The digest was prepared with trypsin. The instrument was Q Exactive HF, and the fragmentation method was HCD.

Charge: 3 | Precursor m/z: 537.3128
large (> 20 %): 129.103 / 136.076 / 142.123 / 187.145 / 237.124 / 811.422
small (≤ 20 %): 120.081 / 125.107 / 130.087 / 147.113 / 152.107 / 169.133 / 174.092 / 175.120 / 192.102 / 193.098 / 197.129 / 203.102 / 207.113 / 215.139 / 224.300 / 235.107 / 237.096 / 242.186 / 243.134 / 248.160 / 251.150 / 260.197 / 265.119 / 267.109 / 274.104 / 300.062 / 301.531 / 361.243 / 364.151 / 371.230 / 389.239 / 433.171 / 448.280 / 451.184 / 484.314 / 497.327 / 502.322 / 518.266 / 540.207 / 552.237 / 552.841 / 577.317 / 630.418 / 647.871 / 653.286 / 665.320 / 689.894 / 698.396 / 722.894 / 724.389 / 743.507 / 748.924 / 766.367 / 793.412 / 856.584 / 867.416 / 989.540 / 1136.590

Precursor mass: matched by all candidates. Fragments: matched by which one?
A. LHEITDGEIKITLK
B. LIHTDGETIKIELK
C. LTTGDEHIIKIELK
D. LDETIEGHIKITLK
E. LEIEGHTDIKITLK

LTTGDEHIIKIELK, labeled C. Matched b and y ions stand at 7 for A, 9 for B, 13 for C, 5 for D and 6 for E.

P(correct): 99%
Explained peaks:
y1-H2O: 129.103
y1-NH3: 130.087
y1: 147.113
a2: 187.145
b2-H2O: 197.129
b2: 215.139
y2-H2O: 242.186
y2: 260.197
TGD internal: 274.104
y3-H2O: 371.230
y3: 389.239
y4-H2O: 484.314
y8++: 497.327
y4: 502.322
y9-H2O++: 552.841
y5: 630.418
y11++: 647.871
y12++: 698.396
y6: 743.507
y13++: 748.924
y7: 856.584
b8: 867.416
Probably co-isolated: TYSFESLTK (2+, m/z 538.27): y2 248.160, b2 265.119, y3 361.243, y4 448.280, y5 577.317, y6 724.389, y7 811.422